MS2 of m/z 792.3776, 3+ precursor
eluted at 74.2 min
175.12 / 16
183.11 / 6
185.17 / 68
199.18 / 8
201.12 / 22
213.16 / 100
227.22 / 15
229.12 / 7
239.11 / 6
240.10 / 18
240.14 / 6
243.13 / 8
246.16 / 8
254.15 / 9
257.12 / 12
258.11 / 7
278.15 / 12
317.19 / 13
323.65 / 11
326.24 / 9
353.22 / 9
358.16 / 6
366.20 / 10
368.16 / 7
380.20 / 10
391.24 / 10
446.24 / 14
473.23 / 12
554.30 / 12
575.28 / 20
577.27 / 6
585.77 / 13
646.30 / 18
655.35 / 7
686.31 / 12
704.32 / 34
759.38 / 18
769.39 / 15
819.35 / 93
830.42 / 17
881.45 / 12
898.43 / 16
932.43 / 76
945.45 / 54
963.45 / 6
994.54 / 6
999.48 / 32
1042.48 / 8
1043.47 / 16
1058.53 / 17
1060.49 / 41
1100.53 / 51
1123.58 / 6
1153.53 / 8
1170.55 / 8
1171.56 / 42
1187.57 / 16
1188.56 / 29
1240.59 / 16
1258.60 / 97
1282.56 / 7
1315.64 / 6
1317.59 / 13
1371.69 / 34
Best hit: KM[Oxidation]QQNIADLEQQLDEEEAAR
Posterior probability: 99%
Calculated monoisotopic mass: 2374.1071 Da; Explained intensity: 53%; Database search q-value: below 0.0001; Species: Danio rerio; Precursor neutral mass: 2374.111 Da; Order not shown by the fragments: K1-N5
Labelled peaks:
819.35  y7
932.43  y8
945.45  b8
1060.49  y9
704.32  y6
1188.56  y10
201.12  internal DL-CO
575.28  y5
646.30  b5
240.10  internal EQ-H2O
759.38  b6
830.42  b7
1058.53  b9
1187.57  b10
1043.47  y9-NH3
175.12  y1
446.24  y4
585.77  b10-NH3(2+)
1317.59  y11
317.19  y3
881.45  b8-CH4SO
257.12  internal QQ
473.23  b8(2+)
686.31  y6-H2O
323.65  b5(2+)
380.20  b6(2+)
1042.48  y9-H2O
1170.55  b10-NH3
243.13  internal LE
246.16  y2
229.12  internal DL
258.11  internal EQ
1123.58  b10-CH4SO
994.54  b9-CH4SO
358.16  internal DLE
1315.64  b11
Probably co-isolated: VLISATTENTYLMK, 2+, precursor 792.42. Ions: b2 213.16, y2 278.15, b3 326.24, y3 391.24, y4 554.30, y5 655.35, y6 769.39, y7 898.43, y8 999.48, y9 1100.53, y11 1258.60, y12 1371.69

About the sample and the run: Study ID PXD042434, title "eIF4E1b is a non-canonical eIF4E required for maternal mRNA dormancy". The sample derives from Danio rerio. The study asks how the germline-specific cap-binding protein eIF4E1b stores and represses maternal mRNAs in zebrafish. Interaction partners were identified by anti-GFP immunoprecipitation with mass spectrometry from oocytes and embryos expressing GFP-tagged eIF4E1b or eIF4E1c, with wild-type lysates as bead controls. TMT proteomics of embryo stages and proteomics of mutant gonads were also performed. Peptides were generated by digestion with trypsin. MS/MS fragmentation: HCD.